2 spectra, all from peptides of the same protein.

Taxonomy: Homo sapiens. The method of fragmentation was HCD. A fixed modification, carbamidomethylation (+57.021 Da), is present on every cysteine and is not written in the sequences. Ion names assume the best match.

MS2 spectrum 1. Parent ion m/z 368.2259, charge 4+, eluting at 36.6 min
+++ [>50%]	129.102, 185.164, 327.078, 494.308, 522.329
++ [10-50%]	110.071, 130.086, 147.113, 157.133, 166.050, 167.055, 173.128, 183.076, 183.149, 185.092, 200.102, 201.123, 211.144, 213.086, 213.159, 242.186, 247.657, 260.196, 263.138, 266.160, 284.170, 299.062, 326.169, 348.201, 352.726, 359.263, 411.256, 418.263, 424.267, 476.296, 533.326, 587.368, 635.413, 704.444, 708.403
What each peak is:
* 110.071 = imm. H
* 129.102 = y1-18
* 130.086 = y1-17
* 147.113 = y1
* 183.076 = b2-17
* 200.102 = b2
* 247.657 = y4(2+)
* 266.160 = y2-18
* 284.170 = y2
* 326.169 = internal PDL
* 348.201 = internal PLH
* 352.726 = y6(2+)
* 424.267 = y11(3+)
* 476.296 = y4-18
* 494.308 = y4
* 587.368 = y10(2+)
* 704.444 = y6
Best candidate: AQPDLIKPLPLHK [high]

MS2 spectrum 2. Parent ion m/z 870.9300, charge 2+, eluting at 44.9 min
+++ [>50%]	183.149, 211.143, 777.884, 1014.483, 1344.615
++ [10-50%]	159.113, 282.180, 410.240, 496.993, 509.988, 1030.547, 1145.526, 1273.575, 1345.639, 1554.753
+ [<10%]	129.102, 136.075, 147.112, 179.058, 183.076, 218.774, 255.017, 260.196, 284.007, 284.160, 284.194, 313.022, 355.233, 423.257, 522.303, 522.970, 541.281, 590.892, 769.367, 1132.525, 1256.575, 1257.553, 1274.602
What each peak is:
* 129.102 = y1-18
* 136.075 = imm. Y
* 147.112 = y1
* 159.113 = a2
* 183.149 = internal PI-28
* 211.143 = internal PI
* 260.196 = y2
* 282.180 = internal PIA
* 284.160 = b3
* 410.240 = internal PIAQ
* 423.257 = y3
* 541.281 = internal PIAQM
* 769.367 = y13-17(2+)
* 777.884 = y13(2+)
* 1014.483 = y8
* 1145.526 = y9
* 1273.575 = y10
* 1344.615 = y11
* 1554.753 = y13
Best candidate: SVPIAQMGNYQEYLK [high]

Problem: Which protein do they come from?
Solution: Integrator complex subunit 6 (INTS6, Q9UL03).

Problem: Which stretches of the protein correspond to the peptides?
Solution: SVPIAQMGNYQEYLK (581-595), AQPDLIKPLPLHK (689-701).

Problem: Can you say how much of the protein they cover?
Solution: That is 28 of 887 residues, so 3%.